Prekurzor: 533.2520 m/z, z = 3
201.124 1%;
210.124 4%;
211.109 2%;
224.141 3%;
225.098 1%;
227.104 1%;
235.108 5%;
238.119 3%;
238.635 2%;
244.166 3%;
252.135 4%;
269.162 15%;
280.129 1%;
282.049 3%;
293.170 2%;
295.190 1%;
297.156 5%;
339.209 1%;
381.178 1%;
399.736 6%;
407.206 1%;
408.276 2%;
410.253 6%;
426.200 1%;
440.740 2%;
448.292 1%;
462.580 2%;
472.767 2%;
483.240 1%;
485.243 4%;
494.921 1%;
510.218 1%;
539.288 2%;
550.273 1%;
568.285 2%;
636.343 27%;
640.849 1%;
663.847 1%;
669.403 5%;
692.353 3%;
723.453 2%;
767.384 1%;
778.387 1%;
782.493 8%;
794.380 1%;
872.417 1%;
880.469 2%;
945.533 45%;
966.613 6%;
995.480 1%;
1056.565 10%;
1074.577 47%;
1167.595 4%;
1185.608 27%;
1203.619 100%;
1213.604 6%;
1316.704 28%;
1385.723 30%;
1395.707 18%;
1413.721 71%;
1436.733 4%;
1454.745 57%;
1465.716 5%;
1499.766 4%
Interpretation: NS[Phospho]LEEFR[Label:13C(6)]PEASAR[Label:13C(6)] 99%
Formula: C51[13C]12H101N20O26P | Bond coverage: 8 of 12 | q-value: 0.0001 | Protein: Transmembrane and coiled-coil domain protein 3 (TMCC3, Q9ULS5) | Location: 225-237 | Organism: Homo sapiens | Precursor neutral mass: 1596.734 Da
Annotation: 227.104 is internal PE; 282.049 is b2; 297.156 is b3-H3PO4; 339.209 is y3; 399.736 is y7++; 426.200 is b4-H3PO4; 539.288 is y5; 568.285 is internal EEFR[Label:13C(6)]; 636.343 is y6; 945.533 is y8; 1056.565 is y9-H2O; 1074.577 is y9; 1185.608 is y10-H2O; 1203.619 is y10; 1316.704 is y11; 1385.723 is y12-H3PO4

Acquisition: organism=Homo sapiens. The proteins were cleaved with trypsin. The instrument in this experiment was Q Exactive HF-X. Note that fragments of known charge are reported as if singly charged.